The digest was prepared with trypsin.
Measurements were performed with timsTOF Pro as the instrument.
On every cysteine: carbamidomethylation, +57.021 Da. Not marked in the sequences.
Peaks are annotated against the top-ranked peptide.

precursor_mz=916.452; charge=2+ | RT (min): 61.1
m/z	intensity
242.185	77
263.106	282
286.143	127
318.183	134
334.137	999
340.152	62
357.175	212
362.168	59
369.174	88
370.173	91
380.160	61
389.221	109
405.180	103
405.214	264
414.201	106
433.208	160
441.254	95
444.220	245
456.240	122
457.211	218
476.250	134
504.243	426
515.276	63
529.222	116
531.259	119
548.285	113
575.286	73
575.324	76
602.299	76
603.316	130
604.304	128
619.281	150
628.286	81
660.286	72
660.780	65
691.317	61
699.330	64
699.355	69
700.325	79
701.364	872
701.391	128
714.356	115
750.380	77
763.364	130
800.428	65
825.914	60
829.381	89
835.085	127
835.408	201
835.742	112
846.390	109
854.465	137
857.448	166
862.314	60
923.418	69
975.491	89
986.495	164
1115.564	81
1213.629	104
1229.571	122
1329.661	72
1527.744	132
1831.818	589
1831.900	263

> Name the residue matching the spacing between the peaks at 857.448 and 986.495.
Between the peaks lies a gap of 129.047, matching glutamate (E), for which the residue mass is 129.043.

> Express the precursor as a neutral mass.
1830.889 Da = 2 × (m/z − 1.00728).

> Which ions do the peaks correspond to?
[(441.254, "y_3"), (604.304, "y_4"), (701.364, "y_5"), (800.428, "y_6"), (857.448, "y_7"), (986.495, "y_8"), (1229.571, "y_10"), (263.106, "b_2"), (334.137, "b_3"), (433.208, "b_4"), (504.243, "b_5"), (603.316, "b_6"), (846.390, "b_8"), (699.355, "b_7-H2O"), (700.325, "b_7-NH3"), (829.381, "b_8-NH3"), (405.214, "a_4"), (476.250, "a_5"), (357.175, "int(DAVA)")]

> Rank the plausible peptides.
FDAVAVNEEGVPYFFK
Confidence: firm, 99%

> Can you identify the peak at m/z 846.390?
m/z 846.390 represents b_8, namely the first 8 residues (FDAVAVNE), charge 1+.